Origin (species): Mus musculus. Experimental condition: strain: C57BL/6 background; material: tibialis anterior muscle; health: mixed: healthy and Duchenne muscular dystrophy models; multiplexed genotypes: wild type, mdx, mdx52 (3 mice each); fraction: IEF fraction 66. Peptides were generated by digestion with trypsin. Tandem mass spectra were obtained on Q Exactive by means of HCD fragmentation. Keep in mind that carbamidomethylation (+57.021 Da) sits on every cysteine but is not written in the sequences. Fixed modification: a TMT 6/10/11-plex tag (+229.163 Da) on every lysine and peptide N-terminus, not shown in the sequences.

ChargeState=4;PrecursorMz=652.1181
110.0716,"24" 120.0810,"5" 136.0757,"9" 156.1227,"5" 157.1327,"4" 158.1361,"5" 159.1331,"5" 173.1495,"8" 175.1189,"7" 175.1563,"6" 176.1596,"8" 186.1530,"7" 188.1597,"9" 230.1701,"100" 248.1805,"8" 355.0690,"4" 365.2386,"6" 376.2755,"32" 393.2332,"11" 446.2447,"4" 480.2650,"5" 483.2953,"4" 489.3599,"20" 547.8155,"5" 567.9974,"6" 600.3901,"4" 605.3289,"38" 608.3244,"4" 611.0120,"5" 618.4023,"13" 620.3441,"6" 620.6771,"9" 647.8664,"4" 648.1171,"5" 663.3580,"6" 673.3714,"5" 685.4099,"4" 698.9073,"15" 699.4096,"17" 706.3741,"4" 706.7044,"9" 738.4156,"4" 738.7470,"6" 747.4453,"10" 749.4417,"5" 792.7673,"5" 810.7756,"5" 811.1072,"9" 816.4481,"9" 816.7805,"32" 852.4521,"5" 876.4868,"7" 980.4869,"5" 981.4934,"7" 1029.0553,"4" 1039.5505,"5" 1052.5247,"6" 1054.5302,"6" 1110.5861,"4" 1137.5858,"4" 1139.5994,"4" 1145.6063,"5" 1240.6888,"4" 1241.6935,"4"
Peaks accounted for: y1 +K 376.2755 | y2 +I 489.3599 | y3 +E 618.4023 | y4 +E 747.4453 | y5 +E 876.4868 | y6 +Y 1039.5505 | y7²⁺ +K 698.9073 | y12³⁺ 738.4156 | b1 +Y 393.2332 | b2 +S 480.2650 | b3 +Q 608.3244 | b4²⁺ +K 483.2953 | b5²⁺ +E 547.8155 | b6²⁺ +D 605.3289 | b9³⁺ +KYE 620.3441 | b10³⁺ +E 663.3580 | b11³⁺ +E 706.3741 | y3-H2O 600.3901 | a1 365.2386 | prec-NH3⁴⁺ 647.8664 | Imm-Y 136.0757 | cleaved tag 230.1701 | b9³⁺ M+1 620.6771 | prec-NH3⁴⁺ M+1 648.1171 | y7²⁺ M+1 699.4096 | b11³⁺ M+1 706.7044 | y12³⁺ M+1 738.7470
Interpretation: YSQKEDKYEEEIK (99%)
Formula: C106[13C]16H193N21[15N]4O36; Error: -1.0 ppm; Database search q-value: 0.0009; Observed mass: 2604.443 Da; Stretches of unproven order: none